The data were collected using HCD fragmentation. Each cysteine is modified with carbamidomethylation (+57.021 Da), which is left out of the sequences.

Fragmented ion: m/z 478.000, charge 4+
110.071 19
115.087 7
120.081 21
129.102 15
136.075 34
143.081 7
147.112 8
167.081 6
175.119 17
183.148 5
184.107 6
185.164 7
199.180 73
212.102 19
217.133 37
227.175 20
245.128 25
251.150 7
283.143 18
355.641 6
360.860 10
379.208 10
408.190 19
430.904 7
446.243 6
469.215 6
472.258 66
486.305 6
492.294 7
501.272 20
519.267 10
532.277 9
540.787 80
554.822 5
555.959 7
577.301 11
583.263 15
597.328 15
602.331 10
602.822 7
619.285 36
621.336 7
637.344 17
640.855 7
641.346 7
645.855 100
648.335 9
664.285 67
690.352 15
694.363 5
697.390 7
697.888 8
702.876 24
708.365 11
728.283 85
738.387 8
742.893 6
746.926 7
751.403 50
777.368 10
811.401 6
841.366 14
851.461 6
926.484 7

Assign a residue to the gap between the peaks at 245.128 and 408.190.
The peaks are 163.062 apart, matching tyrosine (Y) with residue mass 163.063.

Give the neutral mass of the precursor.
Using (m/z − 1.00728) × 4, the mass is 1907.971 Da.

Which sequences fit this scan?
* PFYPNPLHPRPFPSSR | very high, 99%

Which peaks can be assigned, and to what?
immonium H = 110.071, immonium F = 120.081, immonium Y = 136.075, y1 = 175.119, PN-CO internal = 184.107, PN internal = 212.102, a2 = 217.133, b2 = 245.128, LH internal = 251.150, y9(3+) = 360.860, b3 = 408.190, y11(3+) = 430.904, y8(2+) = 472.258, y13(3+) = 501.272, y9(2+) = 540.787, y10(2+) = 597.328, b5 = 619.285, y11-NH3(2+) = 637.344, y11(2+) = 645.855, y6 = 690.352, y12-NH3(2+) = 694.363, y12(2+) = 702.876, y13-NH3(2+) = 742.893, y13(2+) = 751.403, y8-NH3 = 926.484

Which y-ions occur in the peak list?
y1, y6, y8, y9, y10, y11, y12 and y13.

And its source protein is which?
F-box only protein 7 (FBXO7, Q9Y3I1), residues 423 to 438.